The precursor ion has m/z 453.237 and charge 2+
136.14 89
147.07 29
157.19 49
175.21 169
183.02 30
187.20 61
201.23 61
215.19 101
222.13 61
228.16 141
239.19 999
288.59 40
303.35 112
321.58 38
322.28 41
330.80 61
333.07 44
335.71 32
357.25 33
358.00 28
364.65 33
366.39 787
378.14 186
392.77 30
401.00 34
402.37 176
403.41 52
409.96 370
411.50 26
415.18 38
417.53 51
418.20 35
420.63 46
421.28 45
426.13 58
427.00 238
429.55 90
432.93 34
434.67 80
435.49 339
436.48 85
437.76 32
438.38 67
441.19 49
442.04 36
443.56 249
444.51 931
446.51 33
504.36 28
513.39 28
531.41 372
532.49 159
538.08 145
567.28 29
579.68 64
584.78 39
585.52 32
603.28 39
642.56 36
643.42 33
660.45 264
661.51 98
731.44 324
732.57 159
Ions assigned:
147.07: a2+
175.21: y1+ or b2+
228.16: b3-H2O+
303.35: y2+
366.39: y6++ or b7++
402.37: y3+
403.41: y3+ 13C
409.96: y7++
444.51: precursor-H2O++
504.36: b5+
513.39: y4-H2O+
531.41: y4+
532.49: y4+ 13C
603.28: b6+
660.45: y5+
661.51: y5+ 13C
731.44: y6+
732.57: y6+ 13C
Sequence: SSAEEVKR (99%)
Modified residues: none
Formula: C36H64N12O15
Calculated mass: 904.4614 Da
Intensity explained: 51%
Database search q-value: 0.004
Residues whose order the peaks leave open: K7-R8

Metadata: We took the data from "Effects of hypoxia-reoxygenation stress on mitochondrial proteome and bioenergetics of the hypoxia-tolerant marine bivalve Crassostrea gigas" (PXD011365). The origin of the sample is Magallana gigas. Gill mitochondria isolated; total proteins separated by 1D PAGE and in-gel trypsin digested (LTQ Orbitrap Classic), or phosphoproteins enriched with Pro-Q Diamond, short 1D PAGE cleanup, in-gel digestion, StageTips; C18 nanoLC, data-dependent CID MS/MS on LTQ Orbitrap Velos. The sample: material: gill mitochondria. Proteolysis was carried out with trypsin. Frag. method: CID. Fragment masses are of low resolution, good to about 0.5 m/z.